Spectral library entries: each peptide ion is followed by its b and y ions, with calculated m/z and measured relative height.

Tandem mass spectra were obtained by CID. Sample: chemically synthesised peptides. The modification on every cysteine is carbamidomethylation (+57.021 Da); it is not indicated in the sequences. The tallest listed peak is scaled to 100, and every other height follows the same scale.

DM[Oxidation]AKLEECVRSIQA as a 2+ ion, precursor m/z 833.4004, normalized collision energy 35
- mz:788.877 ab:100 b13++
- mz:775.887 ab:85 y13++
- mz:1204.599 ab:85 y10
- mz:1091.515 ab:83 y9
- mz:962.472 ab:49 y8
- mz:724.847 ab:45 b12++
- mz:1092.470 ab:43 b9
- mz:574.331 ab:40 y5
- mz:702.369 ab:38 y12++
- mz:666.851 ab:32 y11++
- mz:575.286 ab:21 b5
- mz:704.328 ab:17 b6
- mz:673.399 ab:16 y6
- mz:1448.687 ab:13 b12
- mz:668.305 ab:13 b11++
- mz:624.789 ab:12 b10++
- mz:334.107 ab:12 b3
- mz:263.070 ab:9 b2
- mz:462.202 ab:7 b4
- mz:1248.571 ab:6 b10
- mz:1332.694 ab:6 y11
- mz:1403.731 ab:6 y12
- mz:993.402 ab:5 b8
- mz:1335.603 ab:3 b11
- mz:546.261 ab:1 y9++
- mz:497.204 ab:1 b8++
- mz:418.230 ab:1 y4
- mz:417.189 ab:1 b7++
- mz:417.219 ab:1 y7++
- mz:331.198 ab:1 y3
- mz:1550.766 ab:1 y13

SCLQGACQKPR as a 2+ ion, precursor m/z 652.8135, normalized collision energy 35
- mz:816.414 ab:100 y7
- mz:529.282 ab:41 y9++
- mz:944.473 ab:38 y8
- mz:688.356 ab:28 y5
- mz:272.172 ab:28 y2
- mz:248.070 ab:19 b2
- mz:400.267 ab:18 y3
- mz:759.393 ab:18 y6
- mz:1057.557 ab:17 y9
- mz:528.325 ab:12 y4
- mz:361.154 ab:12 b3
- mz:609.298 ab:10 y10++
- mz:905.360 ab:9 b8
- mz:1033.455 ab:7 b9
- mz:472.740 ab:6 y8++
- mz:489.213 ab:5 b4
- mz:617.271 ab:4 b6
- mz:1130.508 ab:4 b10
- mz:546.234 ab:3 b5
- mz:777.302 ab:3 b7
- mz:408.711 ab:3 y7++
- mz:380.200 ab:1 y6++
- mz:565.758 ab:1 b10++
- mz:517.231 ab:1 b9++

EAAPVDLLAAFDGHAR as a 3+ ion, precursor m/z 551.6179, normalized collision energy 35
- mz:691.365 ab:100 y13++
- mz:593.304 ab:69 y11++
- mz:479.249 ab:20 y9++
- mz:726.883 ab:18 y14++
- mz:422.707 ab:14 y8++
- mz:642.838 ab:13 y12++
- mz:535.791 ab:10 y10++
- mz:351.670 ab:6 y6++
- mz:387.188 ab:2 y7++
- mz:440.236 ab:1 y4
- mz:201.087 ab:1 b2
- mz:272.124 ab:1 b3
- mz:762.402 ab:1 y15++
- mz:278.135 ab:1 y5++
- mz:383.215 ab:1 y3
- mz:702.332 ab:1 y6
- mz:844.406 ab:1 y8
- mz:773.369 ab:1 y7
- mz:246.156 ab:1 y2
- mz:704.349 ab:1 b14++
- mz:696.356 ab:1 b7
- mz:175.119 ab:1 y1
- mz:951.515 ab:1 b10
- mz:880.477 ab:1 b9
- mz:220.622 ab:1 y4++
- mz:809.440 ab:1 b8
- mz:468.245 ab:1 b5
- mz:1381.722 ab:1 y13
- mz:957.490 ab:1 y9
- mz:1185.601 ab:1 y11
- mz:1070.574 ab:1 y10
- mz:192.111 ab:1 y3++

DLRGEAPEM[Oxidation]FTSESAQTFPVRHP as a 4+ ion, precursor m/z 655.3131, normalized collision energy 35
- mz:802.397 ab:100 y14++
- mz:728.863 ab:76 y13++
- mz:678.339 ab:63 y12++
- mz:642.321 ab:59 b6
- mz:508.299 ab:58 y4
- mz:875.914 ab:39 y15++
- mz:584.279 ab:27 y15+++
- mz:605.352 ab:23 y5
- mz:632.287 ab:20 b11++
- mz:868.416 ab:19 b8
- mz:581.763 ab:19 b10++
- mz:634.823 ab:14 y11++
- mz:571.283 ab:13 b5
- mz:627.293 ab:12 y16+++
- mz:570.301 ab:11 y10++
- mz:370.190 ab:10 b7++
- mz:434.712 ab:10 b8++
- mz:940.436 ab:8 y16++
- mz:835.061 ab:8 b22+++
- mz:835.073 ab:8 y22+++
- mz:740.325 ab:7 b13++
- mz:1015.451 ab:7 b9
- mz:683.323 ab:6 y18+++
- mz:752.420 ab:5 y6
- mz:675.803 ab:4 b12++
- mz:853.468 ab:4 y7
- mz:526.785 ab:4 y9++
- mz:745.344 ab:4 y20+++
- mz:783.841 ab:3 b14++
- mz:303.180 ab:3 y5++
- mz:491.267 ab:3 y8++
- mz:789.374 ab:3 b21+++
- mz:535.267 ab:3 y14+++
- mz:819.359 ab:3 b15++
- mz:797.378 ab:3 y21+++
- mz:739.373 ab:3 b7
- mz:376.714 ab:2 y6++
- mz:427.238 ab:2 y7++
- mz:385.219 ab:2 b3
- mz:726.337 ab:2 y19+++
- mz:883.388 ab:2 b16++
- mz:933.912 ab:2 b17++
- mz:988.962 ab:2 y17++
- mz:981.526 ab:1 y8
- mz:409.231 ab:1 y3
- mz:1162.520 ab:1 b10
- mz:442.241 ab:1 b4
- mz:321.664 ab:1 b6++
- mz:253.130 ab:1 y2
- mz:1007.447 ab:1 b18++
- mz:229.118 ab:1 b2
- mz:1195.563 ab:1 y21++
- mz:452.562 ab:1 y12+++
- mz:423.551 ab:1 y11+++
- mz:1024.481 ab:1 y18++
- mz:380.537 ab:1 y10+++
- mz:251.478 ab:1 y6+++
- mz:285.161 ab:1 y7+++
- mz:286.145 ab:1 b5++
- mz:351.526 ab:1 y9+++
- mz:1052.564 ab:1 y9
- mz:205.119 ab:1 y3++
- mz:1263.567 ab:1 b11
- mz:1139.596 ab:1 y10
- mz:202.455 ab:1 y5+++
- mz:1105.507 ab:1 b20++
- mz:1117.513 ab:1 y20++
- mz:1355.670 ab:1 y12
- mz:1183.558 ab:1 b21++
- mz:1268.638 ab:1 y11
- mz:1350.599 ab:1 b12
- mz:193.113 ab:1 b3++
- mz:1479.642 ab:1 b13

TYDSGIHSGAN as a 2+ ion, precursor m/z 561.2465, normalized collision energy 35
- mz:857.375 ab:100 y9
- mz:265.118 ab:28 b2
- mz:742.348 ab:24 y8
- mz:485.210 ab:20 y5
- mz:380.145 ab:16 b3
- mz:989.432 ab:15 b10
- mz:655.316 ab:12 y7
- mz:774.342 ab:8 b7
- mz:637.283 ab:7 b6
- mz:495.220 ab:7 b10++
- mz:467.177 ab:5 b4
- mz:598.294 ab:5 y6
- mz:348.151 ab:4 y4
- mz:510.723 ab:4 y10++
- mz:524.199 ab:3 b5
- mz:918.395 ab:2 b9
- mz:429.191 ab:2 y9++
- mz:861.374 ab:2 b8
- mz:204.098 ab:1 y2
- mz:1020.438 ab:1 y10
- mz:459.701 ab:1 b9++
- mz:261.119 ab:1 y3
- mz:243.109 ab:1 y5++
- mz:431.190 ab:1 b8++
- mz:299.651 ab:1 y6++
- mz:328.162 ab:1 y7++

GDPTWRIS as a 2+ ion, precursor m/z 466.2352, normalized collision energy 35
- mz:380.211 ab:100 y6++
- mz:371.156 ab:8 b4
- mz:413.714 ab:8 b7++
- mz:561.314 ab:3 y4
- mz:759.415 ab:3 y6
- mz:437.725 ab:3 y7++
- mz:375.235 ab:3 y3
- mz:826.421 ab:3 b7
- mz:713.337 ab:2 b6
- mz:662.362 ab:2 y5
- mz:557.235 ab:2 b5
- mz:219.134 ab:1 y2
- mz:173.056 ab:1 b2
- mz:270.108 ab:1 b3
- mz:357.172 ab:1 b6++
- mz:281.161 ab:1 y4++

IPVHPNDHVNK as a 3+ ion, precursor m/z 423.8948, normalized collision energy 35
- mz:412.206 ab:100 y7++
- mz:530.270 ab:81 y9++
- mz:480.736 ab:26 y8++
- mz:823.406 ab:18 y7
- mz:447.271 ab:13 b4
- mz:562.286 ab:12 b10++
- mz:497.283 ab:9 y4
- mz:211.144 ab:9 b2
- mz:249.145 ab:5 y4++
- mz:261.156 ab:3 y2
- mz:360.224 ab:3 y3
- mz:505.264 ab:3 b9++
- mz:455.730 ab:3 b8++
- mz:612.310 ab:2 y5
- mz:310.213 ab:2 b3
- mz:147.113 ab:2 y1
- mz:329.687 ab:2 b6++
- mz:773.394 ab:1 b7
- mz:726.353 ab:1 y6
- mz:306.659 ab:1 y5++
- mz:960.465 ab:1 y8
- mz:544.324 ab:1 b5
- mz:363.680 ab:1 y6++
- mz:910.453 ab:1 b8
- mz:658.367 ab:1 b6
- mz:224.139 ab:1 b4++
- mz:131.081 ab:1 y2++

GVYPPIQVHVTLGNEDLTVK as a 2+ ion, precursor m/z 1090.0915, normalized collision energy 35
- mz:1325.706 ab:100 y12
- mz:875.447 ab:54 y8
- mz:1424.774 ab:43 y13
- mz:854.477 ab:38 b8
- mz:1188.647 ab:34 y11
- mz:1552.833 ab:31 y14
- mz:1304.736 ab:29 b12
- mz:991.536 ab:28 b9
- mz:1762.970 ab:28 y16
- mz:988.531 ab:25 y9
- mz:460.313 ab:21 y4
- mz:1719.870 ab:20 b16
- mz:755.409 ab:18 b7
- mz:1191.652 ab:14 b11
- mz:1860.023 ab:13 y17
- mz:575.340 ab:12 y5
- mz:627.350 ab:11 b6
- mz:1832.954 ab:10 b17
- mz:1604.843 ab:10 b15
- mz:818.425 ab:8 y7
- mz:1361.758 ab:7 b13
- mz:347.229 ab:5 y3
- mz:704.383 ab:5 y6
- mz:1665.917 ab:5 y15
- mz:833.462 ab:4 y15++
- mz:916.981 ab:4 b17++
- mz:776.920 ab:4 y14++
- mz:738.404 ab:3 b14++
- mz:1934.002 ab:3 b18
- mz:417.213 ab:2 b4
- mz:663.357 ab:2 y12++
- mz:712.891 ab:1 y13++
- mz:802.925 ab:1 b15++
- mz:860.439 ab:1 b16++
- mz:514.266 ab:1 b5
- mz:681.382 ab:1 b13++
- mz:320.160 ab:1 b3
- mz:596.330 ab:1 b11++
- mz:1090.604 ab:1 b10
- mz:545.806 ab:1 b10++

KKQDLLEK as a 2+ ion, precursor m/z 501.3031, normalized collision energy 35
- mz:873.504 ab:100 y7
- mz:855.493 ab:58 b7
- mz:437.256 ab:54 y7++
- mz:745.409 ab:54 y6
- mz:428.250 ab:28 b7++
- mz:726.451 ab:24 b6
- mz:613.367 ab:16 b5
- mz:257.197 ab:16 b2
- mz:147.113 ab:15 y1
- mz:389.239 ab:13 y3
- mz:276.155 ab:13 y2
- mz:617.350 ab:10 y5
- mz:385.256 ab:10 b3
- mz:373.208 ab:6 y6++
- mz:307.187 ab:2 b5++

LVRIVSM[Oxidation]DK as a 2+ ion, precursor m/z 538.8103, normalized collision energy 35
- mz:930.508 ab:100 b8
- mz:581.413 ab:78 b5
- mz:496.207 ab:51 y4
- mz:815.481 ab:40 b7
- mz:482.268 ab:29 y8++
- mz:482.345 ab:29 b4
- mz:668.445 ab:25 b6
- mz:262.140 ab:22 y2
- mz:708.360 ab:22 y6
- mz:409.175 ab:19 y3
- mz:408.244 ab:18 b7++
- mz:369.261 ab:18 b3
- mz:595.276 ab:15 y5
- mz:465.758 ab:14 b8++
- mz:864.461 ab:11 y7
- mz:213.160 ab:3 b2
- mz:334.726 ab:3 b6++
- mz:963.529 ab:1 y8

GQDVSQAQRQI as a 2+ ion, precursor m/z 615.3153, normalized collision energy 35
- mz:549.768 ab:100 b10++
- mz:830.448 ab:75 y7
- mz:416.262 ab:73 y3
- mz:743.416 ab:52 y6
- mz:544.320 ab:50 y4
- mz:970.470 ab:37 b9
- mz:400.183 ab:29 b4
- mz:814.369 ab:27 b8
- mz:1044.543 ab:26 y9
- mz:301.114 ab:23 b3
- mz:522.775 ab:22 y9++
- mz:372.212 ab:21 y6++
- mz:465.262 ab:19 y8++
- mz:929.516 ab:19 y8
- mz:487.215 ab:16 b5
- mz:686.310 ab:15 b7
- mz:260.160 ab:11 y2
- mz:485.739 ab:9 b9++
- mz:586.805 ab:8 y10++
- mz:186.087 ab:5 b2
- mz:415.728 ab:1 y7++
- mz:1098.529 ab:1 b10

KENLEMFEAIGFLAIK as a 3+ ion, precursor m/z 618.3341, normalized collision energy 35
- mz:648.408 ab:100 y6
- mz:603.297 ab:81 b10++
- mz:853.945 ab:49 b15++
- mz:546.755 ab:42 b9++
- mz:797.403 ab:40 b14++
- mz:761.492 ab:29 y7
- mz:761.884 ab:29 b13++
- mz:591.386 ab:21 y5
- mz:1092.503 ab:20 b9
- mz:631.808 ab:12 b11++
- mz:832.529 ab:12 y8
- mz:511.237 ab:11 b8++
- mz:331.234 ab:8 y3
- mz:705.342 ab:8 b12++
- mz:745.355 ab:8 b6
- mz:260.197 ab:7 y2
- mz:1021.466 ab:6 b8
- mz:381.250 ab:6 y7++
- mz:444.318 ab:6 y4
- mz:485.272 ab:5 b4
- mz:416.768 ab:5 y8++
- mz:798.429 ab:5 y14++
- mz:892.423 ab:4 b7
- mz:554.824 ab:4 y10++
- mz:961.572 ab:3 y9
- mz:243.140 ab:3 b4++
- mz:481.289 ab:3 y9++
- mz:446.715 ab:2 b7++
- mz:741.407 ab:2 y13++
- mz:372.188 ab:1 b3
- mz:684.865 ab:1 y12++
- mz:373.181 ab:1 b6++
- mz:296.197 ab:1 y5++
- mz:1108.640 ab:1 y10
- mz:1205.587 ab:1 b10
- mz:258.145 ab:1 b2
- mz:1262.609 ab:1 b11
- mz:1409.677 ab:1 b12
- mz:620.344 ab:1 y11++
- mz:186.598 ab:1 b3++
- mz:1593.798 ab:1 b14
- mz:1239.681 ab:1 y11